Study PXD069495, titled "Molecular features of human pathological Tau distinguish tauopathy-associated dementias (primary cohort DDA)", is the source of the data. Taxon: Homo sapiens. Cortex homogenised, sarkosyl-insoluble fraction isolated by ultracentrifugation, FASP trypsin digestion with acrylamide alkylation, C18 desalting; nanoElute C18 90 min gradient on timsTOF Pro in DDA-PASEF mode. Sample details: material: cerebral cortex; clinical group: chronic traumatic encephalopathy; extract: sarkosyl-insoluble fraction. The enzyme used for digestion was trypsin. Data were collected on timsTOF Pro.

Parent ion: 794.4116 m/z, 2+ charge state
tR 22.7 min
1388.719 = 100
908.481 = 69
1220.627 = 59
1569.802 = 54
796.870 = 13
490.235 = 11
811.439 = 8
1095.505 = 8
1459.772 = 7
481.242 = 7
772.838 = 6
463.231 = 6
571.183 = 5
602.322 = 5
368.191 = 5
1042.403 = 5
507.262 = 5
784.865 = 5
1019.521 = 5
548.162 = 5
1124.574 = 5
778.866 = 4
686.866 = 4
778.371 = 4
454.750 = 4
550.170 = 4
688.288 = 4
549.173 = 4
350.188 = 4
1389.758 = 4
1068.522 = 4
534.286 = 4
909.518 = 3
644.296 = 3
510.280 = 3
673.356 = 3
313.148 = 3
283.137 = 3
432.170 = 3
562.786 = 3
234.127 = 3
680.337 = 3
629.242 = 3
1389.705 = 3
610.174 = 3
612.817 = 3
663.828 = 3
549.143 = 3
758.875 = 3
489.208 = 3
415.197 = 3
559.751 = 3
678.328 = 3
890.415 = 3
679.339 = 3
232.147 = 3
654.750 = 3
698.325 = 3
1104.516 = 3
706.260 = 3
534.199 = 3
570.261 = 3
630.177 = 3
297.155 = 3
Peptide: QAPAPSQPPTSQGPPK, 0.90
PTMs: none
Molecular formula: C69H110N20O23
Error: +2.1 ppm
Explained intensity: 53%
Bonds covered: 6 of 15
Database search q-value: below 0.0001
Source protein: Protein piccolo (PCLO, Q9Y6V0)
Position in protein: 966-981
Labelled peaks:
- 297.155: b3
- 313.148: PSQ internal
- 350.188: b4-H2O
- 368.191: b4
- 454.750: y9^2
- 481.242: PAPSQ internal
- 680.337: b7
- 811.439: y8
- 908.481: y9
- 1019.521: y10-NH3
- 1220.627: y12
- 1388.719: y14
- 1459.772: y15